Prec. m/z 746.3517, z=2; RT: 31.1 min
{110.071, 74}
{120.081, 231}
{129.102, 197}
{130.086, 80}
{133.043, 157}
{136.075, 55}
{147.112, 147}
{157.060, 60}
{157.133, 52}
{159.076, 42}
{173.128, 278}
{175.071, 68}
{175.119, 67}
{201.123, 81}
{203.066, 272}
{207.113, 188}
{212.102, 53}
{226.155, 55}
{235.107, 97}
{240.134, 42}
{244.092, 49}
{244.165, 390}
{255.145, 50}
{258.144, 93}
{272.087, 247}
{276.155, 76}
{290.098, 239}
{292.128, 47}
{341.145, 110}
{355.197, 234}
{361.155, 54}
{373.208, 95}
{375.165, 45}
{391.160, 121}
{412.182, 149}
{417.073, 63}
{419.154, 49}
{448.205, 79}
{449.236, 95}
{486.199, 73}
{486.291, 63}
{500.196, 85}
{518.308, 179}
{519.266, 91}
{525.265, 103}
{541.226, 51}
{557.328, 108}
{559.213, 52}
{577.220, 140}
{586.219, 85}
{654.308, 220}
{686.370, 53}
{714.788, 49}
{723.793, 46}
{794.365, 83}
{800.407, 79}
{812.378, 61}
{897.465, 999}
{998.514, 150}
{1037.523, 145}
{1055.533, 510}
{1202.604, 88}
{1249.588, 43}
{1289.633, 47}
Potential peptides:
  SDSFGTPNEAIEPK | 0.99
Calculated monoisotopic mass: 1490.6889 Da
Bond coverage: 12 of 13
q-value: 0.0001
From protein: Isoform 6 of Titin (TTN, Q8WZ42-6)
Organism: Homo sapiens
Observed mass: 1490.689 Da
Ions assigned:
120.081 → Imm-F
129.102 → y1-H2O
130.086 → y1-NH3
147.112 → y1
159.076 → GT internal
175.071 → a2
203.066 → b2
207.113 → SF-CO internal
212.102 → PN internal
226.155 → y2-H2O
235.107 → SF internal
244.092 → NE internal
244.165 → y2
272.087 → b3-H2O
290.098 → b3
292.128 → SFG internal
341.145 → PNE internal
355.197 → y3-H2O
373.208 → y3
412.182 → PNEA internal
419.154 → b4-H2O
449.236 → y8^2
486.291 → y4
519.266 → y10-H2O^2
525.265 → PNEAI internal
557.328 → y5
577.220 → b6-H2O
654.308 → PNEAIE internal
686.370 → y6
800.407 → y7
897.465 → y8
998.514 → y9
1037.523 → y10-H2O
1055.533 → y10
1202.604 → y11
1289.633 → y12

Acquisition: The sample analysed here came from Homo sapiens. Recorded for this sample: material: right atrium biopsy; clinical group: mitral valve regurgitation; fraction: 12. enzyme=trypsin. Tandem mass spectra were obtained on Q Exactive by means of HCD fragmentation.